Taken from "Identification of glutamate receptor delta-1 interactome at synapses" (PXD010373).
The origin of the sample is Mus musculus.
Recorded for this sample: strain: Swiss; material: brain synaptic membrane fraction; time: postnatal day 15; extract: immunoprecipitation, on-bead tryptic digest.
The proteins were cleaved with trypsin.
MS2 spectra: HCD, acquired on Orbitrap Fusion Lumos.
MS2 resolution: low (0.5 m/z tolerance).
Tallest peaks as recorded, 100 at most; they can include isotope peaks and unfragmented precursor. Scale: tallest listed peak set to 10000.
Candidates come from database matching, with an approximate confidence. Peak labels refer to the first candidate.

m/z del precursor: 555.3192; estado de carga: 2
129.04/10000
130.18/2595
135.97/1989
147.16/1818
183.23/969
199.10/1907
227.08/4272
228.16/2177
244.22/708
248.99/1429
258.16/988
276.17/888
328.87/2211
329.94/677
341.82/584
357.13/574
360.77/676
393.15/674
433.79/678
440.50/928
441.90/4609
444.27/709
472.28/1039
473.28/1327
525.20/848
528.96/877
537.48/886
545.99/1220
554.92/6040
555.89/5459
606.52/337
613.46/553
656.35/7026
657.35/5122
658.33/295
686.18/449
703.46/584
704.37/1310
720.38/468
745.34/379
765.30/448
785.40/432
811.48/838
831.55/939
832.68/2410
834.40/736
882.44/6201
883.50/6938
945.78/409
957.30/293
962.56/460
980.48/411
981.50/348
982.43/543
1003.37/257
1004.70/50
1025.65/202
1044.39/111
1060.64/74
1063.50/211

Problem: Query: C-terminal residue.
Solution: The residue is arginine (R).

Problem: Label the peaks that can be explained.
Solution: 276.17 [y2 +TR] | 472.28 [y4 +PV] | 656.35 [y6 +PS] | 328.87 [y6++] | 785.40 [y7 +E] | 393.15 [y7++] | 882.44 [y8 +P] | 441.90 [y8++] | 834.40 [b8] | 258.16 [y2-H2O] | 357.13 [y3-H2O]

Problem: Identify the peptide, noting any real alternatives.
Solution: KVPEPSPVTR, firm

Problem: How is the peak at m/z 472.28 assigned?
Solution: mz=472.28; ion=y4; description=the last 4 residues (PVTR), charge 1+

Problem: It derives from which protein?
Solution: Kinesin-like protein KIF21A (Kif21a, Q9QXL2), residues 1236 to 1245.

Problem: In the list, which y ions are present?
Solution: y2, y4, y6, y7 and y8.